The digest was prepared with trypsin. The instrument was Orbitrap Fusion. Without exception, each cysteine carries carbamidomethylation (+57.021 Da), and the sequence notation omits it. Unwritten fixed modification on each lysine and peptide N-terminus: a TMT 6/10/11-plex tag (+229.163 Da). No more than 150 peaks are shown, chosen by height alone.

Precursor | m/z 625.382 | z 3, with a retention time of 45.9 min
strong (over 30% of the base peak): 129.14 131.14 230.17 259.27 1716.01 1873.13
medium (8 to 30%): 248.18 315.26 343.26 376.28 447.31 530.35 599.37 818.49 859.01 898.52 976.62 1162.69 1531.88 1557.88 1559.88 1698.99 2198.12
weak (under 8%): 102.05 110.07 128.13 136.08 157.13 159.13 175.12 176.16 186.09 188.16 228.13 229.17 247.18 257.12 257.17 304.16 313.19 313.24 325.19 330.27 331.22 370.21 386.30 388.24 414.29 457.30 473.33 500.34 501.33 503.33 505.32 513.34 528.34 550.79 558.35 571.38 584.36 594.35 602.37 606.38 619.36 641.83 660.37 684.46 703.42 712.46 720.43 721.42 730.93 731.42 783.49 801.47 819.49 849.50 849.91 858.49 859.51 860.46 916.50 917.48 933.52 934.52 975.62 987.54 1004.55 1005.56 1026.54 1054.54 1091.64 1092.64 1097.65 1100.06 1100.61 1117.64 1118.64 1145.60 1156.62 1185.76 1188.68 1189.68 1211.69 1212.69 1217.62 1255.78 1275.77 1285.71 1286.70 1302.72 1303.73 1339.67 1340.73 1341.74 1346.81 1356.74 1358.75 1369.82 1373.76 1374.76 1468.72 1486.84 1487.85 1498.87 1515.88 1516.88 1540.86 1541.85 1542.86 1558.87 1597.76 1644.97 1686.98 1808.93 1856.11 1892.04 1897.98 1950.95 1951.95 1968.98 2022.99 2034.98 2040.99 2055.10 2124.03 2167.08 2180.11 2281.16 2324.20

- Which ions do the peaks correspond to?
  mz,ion
376.28,y1
505.32,y2
619.36,y3
976.62,y4
1091.64,y5
1162.69,y6
1275.77,y7
1346.81,y8
730.93,y9 2+
1531.88,y10
343.26,b1
414.29,b2
528.34,b3
599.37,b4
712.46,b5
783.49,b6
898.52,b7
1255.78,b8
1369.82,b9
1498.87,b10
315.26,a1
386.30,a2
500.34,a3
571.38,a4
684.46,a5
257.12,internal-ANA
370.21,internal-ANAI
102.05,Imm-E
230.17,whole tag
128.13,tag reporter
129.14,tag reporter
131.14,tag reporter

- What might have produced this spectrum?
  IANAIADKNEK 0.99

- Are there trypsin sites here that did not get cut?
  Yes: after K8 (1 in all).